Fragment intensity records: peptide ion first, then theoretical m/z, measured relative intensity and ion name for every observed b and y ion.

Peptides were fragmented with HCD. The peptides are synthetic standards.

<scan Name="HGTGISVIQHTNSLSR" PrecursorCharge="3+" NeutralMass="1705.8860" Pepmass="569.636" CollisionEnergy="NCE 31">
<masses>175.119 195.088 262.151 296.135 353.157 375.235 383.216 407.712 462.267 466.241 471.741 515.775 528.283 553.273 566.299 576.310 621.333 652.341 666.836 677.358 677.875 706.386 756.910 765.425 785.421 814.417 893.484 942.475 1055.559 1154.628 1241.660</masses>
<heights>140 549 30 70 70 30 80 360 80 140 40 70 130 240 70 430 150 569 30 949 30 110 180 330 300 999 350 639 260 40 90</heights>
<ion>"y1" "b2" "y2" "b3" "b4" "y3" "b8++" "y7++" "y4" "b5" "y8++" "b10++" "y9++" "b6" "b11++" "y5" "y11++" "b7" "b13++" "y6" "y12++" "y13++" "y14++" "b8" "y15++" "y7" "b9" "y8" "y9" "y10" "y11"</ion>
</scan>

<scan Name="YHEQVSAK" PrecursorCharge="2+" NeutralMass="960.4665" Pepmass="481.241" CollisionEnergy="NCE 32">
<masses>147.113 218.150 301.130 305.182 399.709 404.250 408.188 430.172 532.309 558.231 657.299 661.352 744.331 798.410 815.368</masses>
<heights>180 90 470 140 999 40 10 100 70 60 50 519 40 70 20</heights>
<ion>"y1" "y2" "b2" "y3" "y7++" "y4" "b7++" "b3" "y5" "b4" "b5" "y6" "b6" "y7" "b7"</ion>
</scan>

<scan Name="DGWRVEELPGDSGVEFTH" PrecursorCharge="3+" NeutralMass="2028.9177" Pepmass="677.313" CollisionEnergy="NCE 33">
<masses>129.066 156.077 173.056 257.124 372.177 404.193 436.698 493.241 515.236 523.233 533.235 614.305 632.304 689.325 743.347 758.352 776.357 872.390 891.384 948.406 985.474 1045.458</masses>
<heights>10 999 20 230 30 120 60 20 100 539 160 50 70 130 140 70 130 839 80 190 490 180</heights>
<ion>"y2++" "y1" "b2" "y2" "b6++" "y3" "b7++" "b8++" "b4" "y10++" "y4" "b5" "y5" "y6" "b6" "y14++" "y7" "b7" "y8" "y9" "b8" "y10"</ion>
</scan>

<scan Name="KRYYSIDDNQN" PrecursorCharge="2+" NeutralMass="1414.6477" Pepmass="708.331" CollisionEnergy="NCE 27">
<masses>133.061 261.119 285.203 375.162 448.267 463.740 490.189 521.254 578.275 605.216 611.330 642.304 698.362 718.300 805.332 811.446 926.473 1041.500 1155.543 1283.601 1287.560</masses>
<heights>140 230 70 210 40 60 60 160 310 50 210 999 80 30 30 300 330 390 270 60 20</heights>
<ion>"y1" "y2" "b2" "y3" "b3" "b7++" "y4" "b8++" "b9++" "y5" "b4" "b10++" "b5" "y6" "y7" "b6" "b7" "b8" "b9" "b10" "y10"</ion>
</scan>

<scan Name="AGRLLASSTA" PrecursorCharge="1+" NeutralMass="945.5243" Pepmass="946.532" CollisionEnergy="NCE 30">
<masses>285.167 398.251 511.335 582.372 669.404 756.436 818.473 857.484 875.495</masses>
<heights>390 110 70 140 130 110 100 200 999</heights>
<ion>"b3" "b4" "b5" "b6" "b7" "b8" "y8" "b9" "y9"</ion>
</scan>

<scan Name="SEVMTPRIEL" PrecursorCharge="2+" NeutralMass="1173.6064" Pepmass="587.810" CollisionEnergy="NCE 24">
<masses>132.102 217.082 261.145 316.150 364.719 430.239 447.191 479.773 530.330 548.238 627.382 728.430 801.392 859.471 914.476 958.539 1043.519</masses>
<heights>110 969 10 629 20 20 110 140 20 130 749 789 10 999 50 589 60</heights>
<ion>"y1" "b2" "y2" "b3" "y6++" "y7++" "b4" "y8++" "y4" "b5" "y5" "y6" "b7" "y7" "b8" "y8" "b9"</ion>
</scan>

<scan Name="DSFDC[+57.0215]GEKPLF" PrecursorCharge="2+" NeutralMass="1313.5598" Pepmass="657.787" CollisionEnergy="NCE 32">
<masses>166.086 203.066 279.170 350.135 376.223 425.710 465.162 483.223 504.318 518.706 556.758 625.192 633.361 682.214 690.382 811.256 850.413 939.351 965.440 1036.404 1112.508 1149.488</masses>
<heights>909 609 240 200 999 190 320 40 649 20 70 100 110 50 669 180 749 80 829 70 150 110</heights>
<ion>"y1" "b2" "y2" "b3" "y3" "y7++" "b4" "y8++" "y4" "b9++" "y9++" "b5" "y5" "b6" "y6" "b7" "y7" "b8" "y8" "b9" "y9" "b10"</ion>
</scan>

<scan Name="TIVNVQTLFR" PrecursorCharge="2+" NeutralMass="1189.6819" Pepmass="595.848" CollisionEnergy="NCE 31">
<masses>175.119 215.139 314.207 322.187 382.227 428.250 435.271 488.782 527.319 536.319 664.378 763.446 877.489 976.557</masses>
<heights>50 539 60 50 20 50 40 20 30 150 380 260 639 999</heights>
<ion>"y1" "b2" "b3" "y2" "y6++" "b4" "y3" "y8++" "b5" "y4" "y5" "y6" "y7" "y8"</ion>
</scan>